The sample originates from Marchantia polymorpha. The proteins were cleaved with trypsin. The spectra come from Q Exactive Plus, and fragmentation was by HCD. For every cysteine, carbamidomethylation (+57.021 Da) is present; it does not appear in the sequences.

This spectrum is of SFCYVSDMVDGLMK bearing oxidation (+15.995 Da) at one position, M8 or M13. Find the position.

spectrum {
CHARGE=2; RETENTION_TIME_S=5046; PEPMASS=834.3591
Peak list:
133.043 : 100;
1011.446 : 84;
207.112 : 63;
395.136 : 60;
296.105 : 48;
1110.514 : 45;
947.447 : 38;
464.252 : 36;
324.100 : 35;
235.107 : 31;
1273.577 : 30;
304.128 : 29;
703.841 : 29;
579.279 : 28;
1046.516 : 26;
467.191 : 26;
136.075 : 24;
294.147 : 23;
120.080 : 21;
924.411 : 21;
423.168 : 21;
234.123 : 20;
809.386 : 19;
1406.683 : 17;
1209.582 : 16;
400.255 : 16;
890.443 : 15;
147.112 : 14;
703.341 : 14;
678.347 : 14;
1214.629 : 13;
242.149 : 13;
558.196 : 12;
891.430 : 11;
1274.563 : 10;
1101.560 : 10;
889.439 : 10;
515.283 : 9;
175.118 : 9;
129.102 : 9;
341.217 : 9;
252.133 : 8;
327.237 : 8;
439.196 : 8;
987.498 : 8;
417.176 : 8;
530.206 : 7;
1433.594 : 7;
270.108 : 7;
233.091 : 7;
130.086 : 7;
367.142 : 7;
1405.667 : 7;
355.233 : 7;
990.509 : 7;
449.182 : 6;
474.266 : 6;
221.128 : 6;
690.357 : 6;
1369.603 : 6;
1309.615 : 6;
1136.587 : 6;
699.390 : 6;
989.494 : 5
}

It is M13, and not M8, that fits y2 at 294.147, y4 at 464.252 and y5 at 579.279. The site of modification is M13; the peptide is SFCYVSDMVDGLM[Oxidation]K.

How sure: 99%
What each peak is: 133.043 [C(cam) immonium], 1011.446 [y9], 207.112 [a2], 395.136 [b3], 296.105 [int CY-CO], 1110.514 [y10], 947.447 [y9-CH4SO], 464.252 [y4], 324.100 [int CY], 235.107 [b2], 1273.577 [y11], 579.279 [y5], 1046.516 [y10-CH4SO], 136.075 [Y immonium], 294.147 [y2], 120.080 [F immonium], 924.411 [y8], 423.168 [int CYV], 809.386 [y7], 1209.582 [y11-CH4SO], 400.255 [y4-CH4SO], 147.112 [y1], 678.347 [y6], 558.196 [b4], 515.283 [y5-CH4SO], 129.102 [y1-H2O], 530.206 [a4], 1433.594 [y12], 130.086 [y1-NH3], 367.142 [a3], 1369.603 [y12-CH4SO]